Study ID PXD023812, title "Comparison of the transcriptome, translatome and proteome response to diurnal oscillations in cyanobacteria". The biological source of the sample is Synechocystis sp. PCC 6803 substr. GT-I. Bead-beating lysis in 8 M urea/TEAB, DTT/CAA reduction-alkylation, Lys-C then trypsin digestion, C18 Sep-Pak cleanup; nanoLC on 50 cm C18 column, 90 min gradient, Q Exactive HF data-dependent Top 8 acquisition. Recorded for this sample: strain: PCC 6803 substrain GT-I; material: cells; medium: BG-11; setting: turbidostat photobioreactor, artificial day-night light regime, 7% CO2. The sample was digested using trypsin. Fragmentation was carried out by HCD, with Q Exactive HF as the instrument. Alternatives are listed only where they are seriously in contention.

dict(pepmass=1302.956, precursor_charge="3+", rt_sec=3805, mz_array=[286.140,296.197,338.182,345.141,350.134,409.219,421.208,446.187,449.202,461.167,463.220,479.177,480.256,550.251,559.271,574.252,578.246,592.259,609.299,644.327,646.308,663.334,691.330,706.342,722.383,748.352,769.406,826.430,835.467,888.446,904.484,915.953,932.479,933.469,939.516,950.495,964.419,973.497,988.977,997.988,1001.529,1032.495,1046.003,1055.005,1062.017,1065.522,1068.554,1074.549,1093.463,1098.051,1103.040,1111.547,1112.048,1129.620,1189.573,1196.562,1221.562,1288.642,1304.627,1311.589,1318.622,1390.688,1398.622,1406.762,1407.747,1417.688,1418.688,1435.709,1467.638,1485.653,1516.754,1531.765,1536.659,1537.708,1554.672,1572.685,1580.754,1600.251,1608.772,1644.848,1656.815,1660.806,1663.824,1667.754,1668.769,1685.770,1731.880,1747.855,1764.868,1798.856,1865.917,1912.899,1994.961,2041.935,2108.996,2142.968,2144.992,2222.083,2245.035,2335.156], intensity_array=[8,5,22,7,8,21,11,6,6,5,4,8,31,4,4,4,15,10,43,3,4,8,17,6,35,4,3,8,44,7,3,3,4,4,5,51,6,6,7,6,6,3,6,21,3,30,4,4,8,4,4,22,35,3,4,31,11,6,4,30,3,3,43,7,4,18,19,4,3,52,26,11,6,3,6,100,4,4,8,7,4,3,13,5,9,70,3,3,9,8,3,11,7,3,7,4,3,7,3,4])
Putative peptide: VEGYEIGSEEKPVVFTTENILSSSDMDN(deam)LIEAAYR [very high]
Modified residues: deamidation on N28
Molecular formula: C170H264N40O63S
Share of listed intensity explained: 85%
Cleavages seen: 30 of 34
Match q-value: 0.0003
Stretches of unproven order: V1-G3, S8-E9, Y34-R35
Assignments:
- y14, 1572.685
- y15, 1685.770
- y13, 1485.653
- y8, 950.495
- y7, 835.467
- y12, 1398.622
- y5, 609.299
- y6, 722.383
- b20^2 M+1, 1112.048
- y4, 480.256
- y10, 1196.562
- y11, 1311.589
- y9, 1065.522
- b14, 1516.754
- b20^2, 1111.547
- y2, 338.182
- b19^2, 1055.005
- y3, 409.219
- b13 M+1, 1418.688
- b13, 1417.688
- b6, 691.330
- b5, 578.246
- b15, 1663.824
- b11, 1221.562
- a4, 421.208
- y17, 1912.899
- y15-H2O M+1, 1668.769
- b16, 1764.868
- y16, 1798.856
- b10, 1093.463
- b3, 286.140
- y29^2, 1608.772
- internal-EGYE, 479.177
- a6, 663.334
- internal-EGY, 350.134
- b18, 1994.961
- b18-H2O^2, 988.977
- internal-TEN, 345.141
- b19, 2108.996
- b20, 2222.083
- b19-H2O^2, 1046.003
- internal-TTEN, 446.187
- y14-H2O, 1554.672
- b18^2, 997.988
- b9, 964.419
- b4, 449.202
- y15-H2O, 1667.754
- internal-PVV, 296.197
- b17^2, 933.469
- b7, 748.352
- b20-NH3^2, 1103.040
- b21, 2335.156
- a5, 550.251
- y29-NH3^2, 1600.251
- y8-H2O, 932.479
- y19, 2142.968
- internal-GYEI, 463.220
- b17, 1865.917
- y13-H2O, 1467.638
- b12, 1318.622
- b16-NH3, 1747.855
- y18, 2041.935